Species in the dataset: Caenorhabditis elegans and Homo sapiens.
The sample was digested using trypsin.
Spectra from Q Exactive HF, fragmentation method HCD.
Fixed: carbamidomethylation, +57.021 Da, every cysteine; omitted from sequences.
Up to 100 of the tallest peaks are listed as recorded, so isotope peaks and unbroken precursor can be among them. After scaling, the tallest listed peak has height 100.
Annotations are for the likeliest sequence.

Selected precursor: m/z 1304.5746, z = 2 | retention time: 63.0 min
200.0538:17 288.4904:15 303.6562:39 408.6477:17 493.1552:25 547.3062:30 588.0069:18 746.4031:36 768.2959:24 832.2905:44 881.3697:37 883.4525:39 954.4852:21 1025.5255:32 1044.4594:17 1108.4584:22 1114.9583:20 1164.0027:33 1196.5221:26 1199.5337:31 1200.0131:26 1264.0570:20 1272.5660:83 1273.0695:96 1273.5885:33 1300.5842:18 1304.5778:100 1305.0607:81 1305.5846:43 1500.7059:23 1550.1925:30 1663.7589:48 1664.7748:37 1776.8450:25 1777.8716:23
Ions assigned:
547.3062	y5
746.4031	y7
883.4525	y8
954.4852	y9
1025.5255	y10
1300.5842	y12
1500.7059	y14
1663.7589	y15
1776.8450	y16
1196.5221	y21++
493.1552	b4
832.2905	b7
1108.4584	b9
768.2959	b7-CH4SO
881.3697	b8-CH4SO
1272.5660	precursor-CH4SO++
1273.0695	precursor-CH4SO++ 13C
1664.7748	y15 13C
Candidates:
#1 SEM(+15.99)EMAHLYSLCDAAHAQTEVAK | 95%
#2 SEMEM(+15.99)AHLYSLCDAAHAQTEVAK | 5%
Positional isomers that this scan does not fully resolve.
Modifications: oxidation on M3; Molecular formula: C108H170N30O39S3; Calculated monoisotopic mass: 2607.1404 Da; Precursor mass error: -2.2 ppm; Measured neutral mass: 2607.135 Da; Residues the ladder does not order: S1-E2, M3-E4, M5-H7, S10-L11, C12-D13, A17-Q18, T19-K23